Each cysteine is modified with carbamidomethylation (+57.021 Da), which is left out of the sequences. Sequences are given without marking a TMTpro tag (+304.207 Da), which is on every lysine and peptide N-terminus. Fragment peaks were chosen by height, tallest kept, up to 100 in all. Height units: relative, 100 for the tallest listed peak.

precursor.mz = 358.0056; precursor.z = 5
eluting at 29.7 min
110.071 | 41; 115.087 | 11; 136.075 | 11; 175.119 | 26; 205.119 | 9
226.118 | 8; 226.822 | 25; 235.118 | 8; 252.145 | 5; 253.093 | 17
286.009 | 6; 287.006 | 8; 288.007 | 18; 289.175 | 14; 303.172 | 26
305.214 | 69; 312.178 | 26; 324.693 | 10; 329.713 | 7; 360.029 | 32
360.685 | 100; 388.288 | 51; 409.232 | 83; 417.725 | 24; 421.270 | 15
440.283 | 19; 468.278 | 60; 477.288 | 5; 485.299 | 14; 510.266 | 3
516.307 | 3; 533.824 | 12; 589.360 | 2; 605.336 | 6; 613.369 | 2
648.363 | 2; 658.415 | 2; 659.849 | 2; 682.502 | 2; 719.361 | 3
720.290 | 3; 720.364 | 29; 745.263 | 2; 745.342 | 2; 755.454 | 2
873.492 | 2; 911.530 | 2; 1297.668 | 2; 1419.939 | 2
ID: YHDPQKPHR - firm, 99%
PTMs: only the fixed ones
Elemental formula: C68[13C]14H126N20[15N]4O20
Mass error: -0.8 ppm
Protein's organism: Bdellovibrio bacteriovorus
Neutral mass: 1784.992 Da
Assignments: 110.071 [immonium H] | 136.075 [immonium Y] | 175.119 [y(1)] | 205.119 [y(3)²⁺] | 226.118 [int PQ] | 235.118 [int PH] | 253.093 [int HD] | 303.172 [b(2)²⁺] | 305.214 [intact tag] | 312.178 [y(2)] | 360.685 [b(3)²⁺] | 409.232 [y(3)] | 421.270 [y(4)²⁺] | 440.283 [a(1)] | 468.278 [b(1)] | 485.299 [y(5)²⁺] | 533.824 [y(6)²⁺] | 605.336 [b(2)] | 720.364 [b(3)]

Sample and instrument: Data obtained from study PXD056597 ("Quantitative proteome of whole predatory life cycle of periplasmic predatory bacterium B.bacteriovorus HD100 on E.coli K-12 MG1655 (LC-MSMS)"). Sample origin: Bdellovibrio bacteriovorus HD100. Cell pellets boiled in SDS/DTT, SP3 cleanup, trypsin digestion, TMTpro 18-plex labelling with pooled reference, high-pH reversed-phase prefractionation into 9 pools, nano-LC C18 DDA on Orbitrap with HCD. Sample conditions: strain: HD100 and K-12 MG1655; material: cell pellet; genotype: wild type; medium: Ca/HEPES buffer. Cleaved with trypsin. MS/MS acquired on Orbitrap Fusion Lumos.